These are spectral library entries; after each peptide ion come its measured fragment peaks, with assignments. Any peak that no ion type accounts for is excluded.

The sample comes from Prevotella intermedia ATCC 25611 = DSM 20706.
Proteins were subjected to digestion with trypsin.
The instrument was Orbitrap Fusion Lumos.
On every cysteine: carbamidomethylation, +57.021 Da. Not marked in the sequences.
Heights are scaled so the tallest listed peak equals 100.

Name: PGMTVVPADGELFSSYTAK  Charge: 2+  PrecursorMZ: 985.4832
120.081 3 immonium F
129.102 6 y1-H2O
130.086 3 y1-NH3
136.075 8 immonium Y
147.113 3 y1
155.081 17 b2
201.123 5 y2-NH3
258.127 5 a3
265.119 2 int. YT
272.105 2 int. GMT-H2O
284.124 5 int. PAD
286.122 22 b3
290.117 3 int. GMT
300.155 3 int. GEL
314.153 4 int. MTV-H2O
319.197 5 y3
332.163 2 int. MTV
359.174 4 a4
369.159 38 b4-H2O
387.170 31 b4
458.243 18 a5
468.228 39 b5-H2O
470.188 8 int. PADGE
482.262 3 y4
486.239 37 b5
557.312 10 a6
567.296 10 b6-H2O
569.296 6 y5
583.274 7 int. PADGEL
585.307 15 b6
656.327 12 y6
803.394 11 y7
916.477 7 y8
1102.544 14 y10
1217.560 2 y11
1288.604 3 y12
1367.644 7 y13-H2O
1385.658 100 y13
1484.725 19 y14
Probability correct: 0.99

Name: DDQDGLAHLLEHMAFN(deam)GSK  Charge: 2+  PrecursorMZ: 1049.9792
110.071 29 immonium H
129.102 17 y1-H2O
147.113 17 y1
209.103 8 int. AH
231.061 10 b2
234.145 15 y2
244.093 14 int. DQ
251.150 10 int. HL
273.156 7 y3-H2O
291.167 100 y3
301.115 8 int. QDG
322.188 12 int. LAH
359.120 16 b3
406.194 58 y4
474.147 11 b4
493.278 11 int. HLLE
513.158 8 b5-H2O
514.142 11 b5-NH3
531.169 35 b5
535.252 8 y5-H2O
553.262 58 y5
616.257 20 a6
624.301 82 y6
626.242 11 b6-H2O
627.229 9 b6-NH3
644.253 28 b6
672.813 27 b12(2+)
692.838 32 y12(2+)
697.279 11 b7-H2O
715.290 24 b7
728.357 20 y13(2+)
737.328 8 y7-H2O
738.334 20 b13(2+)
755.340 56 y7
773.852 27 b14(2+)
784.897 8 y14(2+)
804.410 8 y15-H2O(2+)
813.410 61 y15(2+)
824.354 35 a8
847.386 9 b15(2+)
852.349 84 b8
870.920 12 y16(2+)
874.389 12 y8-H2O
892.399 75 y8
904.900 25 b16(2+)
925.946 10 y17-H2O(2+)
926.441 32 y17-NH3(2+)
933.412 12 b17(2+)
934.953 16 y17(2+)
937.438 18 a9
965.433 64 b9
967.921 9 b18-H2O(2+)
976.924 7 b18(2+)
992.466 17 y18(2+)
1003.431 15 y9-H2O
1021.441 54 y9
1040.974 33 precursor-H2O(2+)
1041.473 49 precursor-NH3(2+)
1078.517 41 b10
1116.518 12 y10-H2O
1134.525 92 y10
1207.559 57 b11
1229.595 14 y11-H2O
1247.609 76 y11
1316.622 11 a12
1344.618 37 b12
1366.656 12 y12-H2O
1384.667 81 y12
1437.695 8 y13-H2O
1447.660 7 a13
1455.704 54 y13
1475.657 22 b13
1546.695 19 b14
1625.807 10 y15
1693.760 13 b15
1808.787 23 b16
Probability correct: 0.99